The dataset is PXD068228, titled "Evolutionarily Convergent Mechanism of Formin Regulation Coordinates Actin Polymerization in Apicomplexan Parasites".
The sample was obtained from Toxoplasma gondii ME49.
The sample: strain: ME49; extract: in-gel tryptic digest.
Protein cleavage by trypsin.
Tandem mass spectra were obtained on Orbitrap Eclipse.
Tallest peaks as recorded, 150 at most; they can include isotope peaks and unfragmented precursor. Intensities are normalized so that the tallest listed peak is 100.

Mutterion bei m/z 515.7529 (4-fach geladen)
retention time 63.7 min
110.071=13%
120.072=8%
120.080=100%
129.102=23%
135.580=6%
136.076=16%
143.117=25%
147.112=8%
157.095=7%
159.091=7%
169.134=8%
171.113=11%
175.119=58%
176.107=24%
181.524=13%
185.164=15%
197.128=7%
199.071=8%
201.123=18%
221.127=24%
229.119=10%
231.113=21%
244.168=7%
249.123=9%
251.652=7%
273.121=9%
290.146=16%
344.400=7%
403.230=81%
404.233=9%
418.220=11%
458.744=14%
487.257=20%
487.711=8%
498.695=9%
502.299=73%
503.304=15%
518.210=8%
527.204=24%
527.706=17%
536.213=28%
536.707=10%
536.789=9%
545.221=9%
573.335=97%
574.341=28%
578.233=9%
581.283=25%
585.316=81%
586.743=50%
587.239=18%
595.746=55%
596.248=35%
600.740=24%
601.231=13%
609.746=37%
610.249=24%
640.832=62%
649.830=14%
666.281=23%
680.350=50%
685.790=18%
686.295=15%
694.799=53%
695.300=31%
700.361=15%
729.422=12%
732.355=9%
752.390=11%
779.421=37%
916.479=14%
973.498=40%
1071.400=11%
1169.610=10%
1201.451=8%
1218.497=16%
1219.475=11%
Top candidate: ESSYSHHADGFLGVAVIDR, 0.99
Error: +3.2 ppm
Share of listed intensity explained: 54%
Backbone bonds with an ion: 9 of 18
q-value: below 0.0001
Source protein: Peptidase c13 family protein (TGME49_252440, A0A125YT52)
Species: Toxoplasma gondii
Residues the ladder does not order: E1-G10
Peak identities: 120.080 immonium F; 573.335 y_5; 403.230 y_3; 502.299 y_4; 175.119 y_1; 694.799 b_13++; 609.746 b_11++; 695.300 b_13++ isotope; 574.341 y_5 isotope; 536.213 b_10++; 143.117 internal-LG-CO; 527.204 b_10-H2O++; 600.740 b_11-H2O++; 610.249 b_11++ isotope; 129.102 internal-GV-CO; 666.281 b_12++; 201.123 internal-ID-CO; 685.790 b_13-H2O++; 527.706 b_10-H2O++ isotope; 1218.497 b_11; 136.076 immonium Y; 290.146 y_2; 503.304 y_4 isotope; 686.295 b_13-H2O++ isotope; 110.071 immonium H; 729.422 y_7; 1071.400 b_10; 171.113 internal-LG; 229.119 internal-ID; 273.121 y_2-NH3; 404.233 y_3 isotope; 498.695 b_9-H2O++; 199.071 b_2-H2O; 251.652 y_4++; 157.095 internal-GV
Likely interfering peptide: FTEPVGHVVYGWR [z=3] - 249.123 b_2; 418.220 y_3; 581.283 y_4; 680.350 y_5; 779.421 y_6; 916.479 y_7; 973.498 y_8